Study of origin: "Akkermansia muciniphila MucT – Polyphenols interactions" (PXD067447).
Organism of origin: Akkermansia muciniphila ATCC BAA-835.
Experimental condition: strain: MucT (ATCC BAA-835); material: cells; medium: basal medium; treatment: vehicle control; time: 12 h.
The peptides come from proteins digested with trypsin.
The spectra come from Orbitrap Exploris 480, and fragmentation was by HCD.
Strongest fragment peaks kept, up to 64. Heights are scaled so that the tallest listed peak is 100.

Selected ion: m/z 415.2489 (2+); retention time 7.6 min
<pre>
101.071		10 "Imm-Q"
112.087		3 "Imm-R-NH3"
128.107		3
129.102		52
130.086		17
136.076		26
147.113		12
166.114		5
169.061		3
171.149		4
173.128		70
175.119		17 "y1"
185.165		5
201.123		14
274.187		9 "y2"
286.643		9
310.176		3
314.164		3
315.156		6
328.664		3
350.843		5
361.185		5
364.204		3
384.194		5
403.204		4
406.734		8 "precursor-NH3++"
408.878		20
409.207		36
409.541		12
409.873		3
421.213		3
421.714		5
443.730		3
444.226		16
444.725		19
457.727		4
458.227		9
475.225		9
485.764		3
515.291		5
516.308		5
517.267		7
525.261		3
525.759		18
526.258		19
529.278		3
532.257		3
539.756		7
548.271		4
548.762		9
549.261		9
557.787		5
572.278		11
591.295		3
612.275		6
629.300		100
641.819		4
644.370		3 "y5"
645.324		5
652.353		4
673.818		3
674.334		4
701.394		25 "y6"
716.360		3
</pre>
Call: KGQEIVR, 0.90
Modifications: none
Molecular formula: C35H64N12O11
Source protein: tRNA pseudouridine synthase B (truB, B2UQ50)
Protein positions: 142-148
Protein's organism: Akkermansia muciniphila
Order not shown by the fragments: Q3-I5